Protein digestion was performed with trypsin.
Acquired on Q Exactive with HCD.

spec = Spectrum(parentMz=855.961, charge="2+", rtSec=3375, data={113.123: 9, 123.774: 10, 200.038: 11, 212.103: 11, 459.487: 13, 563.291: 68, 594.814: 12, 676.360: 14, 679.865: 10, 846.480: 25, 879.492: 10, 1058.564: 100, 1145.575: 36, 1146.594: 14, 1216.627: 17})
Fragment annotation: 563.291 (b6), 676.360 (b7 +I), 1058.564 (b10 +ERP), 594.814 (y10-NH3^2)
Assignment: ASLAYGIERPTYITR
Match probability: 0.60
Observed mass: 1709.907 Da